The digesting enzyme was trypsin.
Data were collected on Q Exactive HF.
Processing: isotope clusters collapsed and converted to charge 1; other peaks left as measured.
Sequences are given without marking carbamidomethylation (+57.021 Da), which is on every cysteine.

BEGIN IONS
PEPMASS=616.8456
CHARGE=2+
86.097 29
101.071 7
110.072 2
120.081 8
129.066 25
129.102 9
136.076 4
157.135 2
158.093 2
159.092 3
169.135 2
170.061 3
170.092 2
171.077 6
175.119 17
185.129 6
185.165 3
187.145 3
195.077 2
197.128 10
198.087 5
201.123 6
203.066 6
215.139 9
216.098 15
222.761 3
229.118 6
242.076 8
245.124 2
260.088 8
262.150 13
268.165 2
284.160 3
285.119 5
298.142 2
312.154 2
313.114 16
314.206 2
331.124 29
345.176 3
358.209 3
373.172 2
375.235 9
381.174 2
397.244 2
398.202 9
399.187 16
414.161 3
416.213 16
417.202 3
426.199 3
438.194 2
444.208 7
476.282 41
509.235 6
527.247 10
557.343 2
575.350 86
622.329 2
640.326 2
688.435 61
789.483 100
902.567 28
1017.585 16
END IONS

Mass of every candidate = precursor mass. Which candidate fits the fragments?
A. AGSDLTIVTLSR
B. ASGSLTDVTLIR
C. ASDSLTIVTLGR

Best fit: A
The matched b and y ions number 13 for A, 4 for B and 1 for C.

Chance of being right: 0.99
Ion assignments: 86.097 imm L/I | 101.071 a2 | 129.066 b2 | 158.093 y1-NH3 | 175.119 y1 | 187.145 internal LT-CO | 197.128 internal LT-H2O | 198.087 b3-H2O | 201.123 internal VT | 203.066 internal SD | 215.139 internal LT | 216.098 b3 | 229.118 internal DL | 242.076 internal GSD-H2O | 245.124 y2-NH3 | 260.088 internal GSD | 262.150 y2 | 313.114 b4-H2O | 314.206 internal TIV | 331.124 b4 | 358.209 y3-NH3 | 373.172 internal GSDL | 375.235 y3 | 416.213 a5 | 426.199 b5-H2O | 444.208 b5 | 476.282 y4 | 527.247 b6-H2O | 557.343 y5-H2O | 575.350 y5 | 640.326 b7-H2O | 688.435 y6 | 789.483 y7 | 902.567 y8 | 1017.585 y9